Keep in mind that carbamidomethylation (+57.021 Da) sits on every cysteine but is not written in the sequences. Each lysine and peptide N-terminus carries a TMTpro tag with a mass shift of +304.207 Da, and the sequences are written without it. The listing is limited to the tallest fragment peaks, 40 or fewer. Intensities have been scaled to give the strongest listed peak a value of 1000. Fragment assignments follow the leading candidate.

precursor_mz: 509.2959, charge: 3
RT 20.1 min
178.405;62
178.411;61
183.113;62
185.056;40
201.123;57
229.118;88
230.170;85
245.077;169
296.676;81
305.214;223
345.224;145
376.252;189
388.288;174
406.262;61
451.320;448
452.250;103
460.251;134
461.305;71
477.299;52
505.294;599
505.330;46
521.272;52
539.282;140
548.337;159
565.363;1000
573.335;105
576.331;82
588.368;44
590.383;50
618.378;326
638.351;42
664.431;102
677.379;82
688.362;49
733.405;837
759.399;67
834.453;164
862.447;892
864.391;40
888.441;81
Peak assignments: 565.363 is y2 | 862.447 is b5 | 733.405 is b4 | 505.294 is b2 | 451.320 is y1 | 618.378 is b3 | 305.214 is tag ion | 376.252 is b1 | 245.077 is internal-DE | 834.453 is a5 | 548.337 is y2-NH3 | 664.431 is y3 | 229.118 is internal-LD | 201.123 is internal-LD-CO | 477.299 is a2 | 590.383 is a3
Proposed peptide: AELDEVNK, 0.99
Modified residues: only the fixed ones; Elemental formula: C54[13C]14H114N12[15N]4O22; Intensity explained: 74%; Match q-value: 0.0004; From protein: Lamin-B2 (LMNB2, Q03252); Position in protein: 126-133; Neutral mass: 1524.866 Da

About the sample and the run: Material from Homo sapiens was analysed. Conditions of this sample: strain: HCT116; material: cell lysate; extract: soluble fraction after 48-58 °C heat gradient; multiplexed treatments: water control, O-acetyl-ADP-ribose, ADP-ribose, nicotinamide, NAD, AMP (1 mM each). The sample was digested using trypsin. These are HCD spectra acquired on Orbitrap Fusion Lumos.